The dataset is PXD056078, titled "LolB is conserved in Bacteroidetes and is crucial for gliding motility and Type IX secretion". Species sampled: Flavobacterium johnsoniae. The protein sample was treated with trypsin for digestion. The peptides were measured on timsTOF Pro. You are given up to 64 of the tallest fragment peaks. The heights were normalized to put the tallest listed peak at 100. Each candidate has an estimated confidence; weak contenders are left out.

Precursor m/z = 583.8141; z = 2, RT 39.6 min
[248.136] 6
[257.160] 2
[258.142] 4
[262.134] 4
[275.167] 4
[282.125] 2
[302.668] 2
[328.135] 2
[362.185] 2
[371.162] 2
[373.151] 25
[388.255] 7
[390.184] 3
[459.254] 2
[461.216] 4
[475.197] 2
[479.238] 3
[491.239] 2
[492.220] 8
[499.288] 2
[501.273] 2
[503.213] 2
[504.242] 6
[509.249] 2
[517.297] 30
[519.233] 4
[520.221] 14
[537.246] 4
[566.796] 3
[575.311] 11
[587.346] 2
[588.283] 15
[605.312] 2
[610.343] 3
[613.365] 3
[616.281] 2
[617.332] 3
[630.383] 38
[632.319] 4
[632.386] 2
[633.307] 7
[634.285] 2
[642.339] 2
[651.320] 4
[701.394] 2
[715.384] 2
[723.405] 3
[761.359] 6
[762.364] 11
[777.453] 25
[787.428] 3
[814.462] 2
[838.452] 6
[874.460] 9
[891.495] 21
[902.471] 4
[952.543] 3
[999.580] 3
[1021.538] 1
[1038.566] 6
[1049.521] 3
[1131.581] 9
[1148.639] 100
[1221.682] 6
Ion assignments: 275.167 y2 | 388.255 y3 | 517.297 y4 | 630.383 y5 | 777.453 y6 | 891.495 y7 | 1038.566 y8 | 390.184 b3 | 537.246 b4 | 257.160 y2-H2O | 258.142 y2-NH3 | 499.288 y4-H2O | 613.365 y5-NH3 | 1021.538 y8-NH3 | 373.151 b3-NH3 | 519.233 b4-H2O | 520.221 b4-NH3 | 632.319 b5-H2O | 633.307 b5-NH3 | 761.359 b6-H2O | 874.460 b7-H2O | 248.136 a2 | 362.185 a3 | 509.249 a4 | 575.311 parent-NH3^2+ | 504.242 internal-NFIE
Assignment: QFNFIEIQK - very strong
Modified residues: none
Elemental formula: C55H83N13O15
Theoretical neutral mass: 1165.6132 Da
Error: +0.4 ppm
Matched intensity: 52%
Precursor neutral mass: 1165.614 Da
Stretches of unproven order: Q8-K9